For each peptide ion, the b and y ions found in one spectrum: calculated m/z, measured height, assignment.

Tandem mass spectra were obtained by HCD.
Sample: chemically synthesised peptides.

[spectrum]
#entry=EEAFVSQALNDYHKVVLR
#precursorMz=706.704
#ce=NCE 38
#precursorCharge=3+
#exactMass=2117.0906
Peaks
175.119[730] y1
259.092[930] b2
288.203[340] y2
330.130[560] b3
376.250[180] y6^2
387.271[600] y3
457.782[160] y7^2
477.198[80] b4
486.340[770] y4
515.296[80] y8^2
572.317[330] y9^2
614.435[820] y5
628.859[330] y10^2
664.378[440] y11^2
728.407[80] y12^2
751.494[750] y6
771.923[500] y13^2
821.457[170] y14^2
894.991[30] y15^2
914.557[830] y7
1029.584[450] y8
1143.627[1000] y9
1256.711[590] y10
1327.748[500] y11
1455.807[40] y12
1542.839[120] y13

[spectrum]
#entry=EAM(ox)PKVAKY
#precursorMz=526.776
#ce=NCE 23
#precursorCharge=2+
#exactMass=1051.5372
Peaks
182.081[480] y1
201.087[90] b2
310.176[260] y2
348.122[340] b3
381.213[180] y3
426.736[480] y7^2
436.239[950] b8^2
462.255[310] y8^2
480.282[50] y4
672.339[150] b6
705.429[1000] y6
743.376[420] b7
852.465[140] y7
871.471[430] b8

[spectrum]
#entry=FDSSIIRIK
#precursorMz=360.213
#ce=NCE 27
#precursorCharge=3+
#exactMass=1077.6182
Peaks
147.113[110] y1
260.197[50] y2
263.103[160] b2
265.195[30] y4^2
321.737[190] y5^2
350.135[10] b3
365.253[340] y6^2
408.769[500] y7^2
416.298[290] y3
466.282[540] y8^2
529.382[1000] y4
642.466[450] y5
729.498[390] y6
816.530[10] y7

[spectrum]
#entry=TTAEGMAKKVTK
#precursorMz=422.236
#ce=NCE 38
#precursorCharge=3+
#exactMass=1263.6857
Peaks
147.113[1000] y1
203.103[368] b2
248.160[838] y2
337.732[88] y6^2
347.229[397] y3
403.252[118] y7^2
431.763[397] y8^2
475.324[574] y4
496.284[177] y9^2
531.802[177] y10^2
603.419[382] y5
674.456[632] y6
805.496[88] y7
862.518[574] y8
991.560[162] y9

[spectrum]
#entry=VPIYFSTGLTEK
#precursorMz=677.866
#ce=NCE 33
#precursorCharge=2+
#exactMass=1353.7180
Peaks
147.113[90] y1
197.128[620] b2
276.155[70] y2
310.213[180] b3
377.203[200] y3
473.276[110] b4
490.287[50] y4
547.309[140] y5
620.344[20] b5
628.332[480] y11^2
648.356[150] y6
735.388[400] y7
865.445[30] b8
882.457[560] y8
1045.520[1000] y9
1158.604[320] y10
1255.657[80] y11

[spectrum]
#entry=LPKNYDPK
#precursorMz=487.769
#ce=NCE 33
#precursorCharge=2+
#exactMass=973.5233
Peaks
147.113[130] y1
211.144[40] b2
244.166[1000] y2
339.239[50] b3
431.227[60] y7^2
453.282[30] b4
616.345[30] b5
636.299[60] y5
731.372[280] b6
764.394[80] y6
861.446[90] y7